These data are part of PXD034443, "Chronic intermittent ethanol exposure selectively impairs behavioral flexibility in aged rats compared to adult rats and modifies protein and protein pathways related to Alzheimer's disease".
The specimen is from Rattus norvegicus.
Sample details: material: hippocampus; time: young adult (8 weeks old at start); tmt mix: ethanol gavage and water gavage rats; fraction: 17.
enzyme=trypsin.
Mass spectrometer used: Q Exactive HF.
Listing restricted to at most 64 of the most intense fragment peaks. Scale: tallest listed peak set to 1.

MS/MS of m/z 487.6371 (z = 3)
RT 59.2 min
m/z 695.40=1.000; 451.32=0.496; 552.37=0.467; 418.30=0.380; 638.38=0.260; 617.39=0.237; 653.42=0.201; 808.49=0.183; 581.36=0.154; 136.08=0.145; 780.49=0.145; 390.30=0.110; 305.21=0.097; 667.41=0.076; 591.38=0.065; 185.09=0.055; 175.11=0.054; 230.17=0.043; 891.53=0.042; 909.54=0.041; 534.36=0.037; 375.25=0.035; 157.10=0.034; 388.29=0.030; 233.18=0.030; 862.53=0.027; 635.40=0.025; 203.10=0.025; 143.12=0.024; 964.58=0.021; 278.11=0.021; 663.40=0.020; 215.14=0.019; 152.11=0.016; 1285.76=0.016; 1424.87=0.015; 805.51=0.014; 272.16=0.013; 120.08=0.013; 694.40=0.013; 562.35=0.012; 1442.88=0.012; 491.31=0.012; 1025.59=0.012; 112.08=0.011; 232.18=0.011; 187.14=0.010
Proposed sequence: (tmtpro)-IYGGLTTK(tmtpro)
Certainty: firm, 99%
Modifications: a TMTpro tag on the N-terminus and a TMTpro tag on K8
Cleavages seen: 7 of 7
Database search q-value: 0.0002
Order not shown by the fragments: none
Fragment ions: 136.08 [Y immonium], 175.11 [internal TT-28], 185.09 [internal TT-18], 187.14 [internal LT-28], 203.10 [internal TT], 215.14 [internal LT], 272.16 [internal GLT], 278.11 [internal YGG], 305.21 [tag ion], 390.30 [a1], 418.30 [b1], 451.32 [y1], 534.36 [y2-18], 552.37 [y2], 581.36 [b2], 635.40 [y3-18], 638.38 [b3], 653.42 [y3], 667.41 [a4], 695.40 [b4], 780.49 [a5], 805.51 [y5-18], 808.49 [b5], 862.53 [y6-18], 891.53 [b6-18], 909.54 [b6], 1025.59 [y7-18]